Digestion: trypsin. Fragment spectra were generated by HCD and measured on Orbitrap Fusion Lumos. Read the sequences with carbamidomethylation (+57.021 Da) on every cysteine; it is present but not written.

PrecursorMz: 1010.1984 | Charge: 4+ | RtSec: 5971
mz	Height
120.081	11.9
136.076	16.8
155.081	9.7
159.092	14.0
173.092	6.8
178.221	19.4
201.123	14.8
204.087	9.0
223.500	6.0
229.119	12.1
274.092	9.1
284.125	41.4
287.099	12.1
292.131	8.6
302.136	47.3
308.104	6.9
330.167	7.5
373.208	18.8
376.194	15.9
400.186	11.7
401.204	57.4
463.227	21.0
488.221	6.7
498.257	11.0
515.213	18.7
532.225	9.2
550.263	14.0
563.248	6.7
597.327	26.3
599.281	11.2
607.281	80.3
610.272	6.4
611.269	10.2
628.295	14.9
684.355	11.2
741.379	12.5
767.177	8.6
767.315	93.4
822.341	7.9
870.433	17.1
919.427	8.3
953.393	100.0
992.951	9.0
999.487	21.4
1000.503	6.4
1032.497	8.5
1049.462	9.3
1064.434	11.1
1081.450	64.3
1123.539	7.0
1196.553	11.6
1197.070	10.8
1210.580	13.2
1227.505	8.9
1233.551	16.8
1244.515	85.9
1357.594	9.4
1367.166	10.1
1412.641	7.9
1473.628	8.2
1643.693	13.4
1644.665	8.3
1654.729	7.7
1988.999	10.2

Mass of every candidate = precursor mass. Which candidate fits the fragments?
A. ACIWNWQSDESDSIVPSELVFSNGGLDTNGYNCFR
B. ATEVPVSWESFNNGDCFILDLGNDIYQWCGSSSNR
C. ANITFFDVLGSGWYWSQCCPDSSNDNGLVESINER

B
Matches among the b and y ions: 0 for A, 20 for B and 0 for C.

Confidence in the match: 99%
Peaks accounted for: immonium F = 120.081, immonium Y = 136.076, b2-H2O+ = 155.081, immonium W = 159.092, b2+ = 173.092, int. EV-CO = 201.123, int. EV = 229.119, b3-H2O+ = 284.125, int. NGD = 287.099, int. YQ = 292.131, b3+ = 302.136, int. TEV = 330.167, a4+ = 373.208, y3+ = 376.194, int. DLGN = 400.186, b4+ = 401.204, y4+ = 463.227, b5+ = 498.257, y9-H2O++ = 532.225, y5+ = 550.263, b6+ = 597.327, int. PVSWE = 599.281, y6+ = 607.281, b7+ = 684.355, y7+ = 767.315, y14++ = 822.341, b8+ = 870.433, y8+ = 953.393, y17++ = 992.951, b9+ = 999.487, y9-NH3+ = 1064.434, y9+ = 1081.450, y10+ = 1244.515, y11+ = 1357.594, y14+ = 1643.693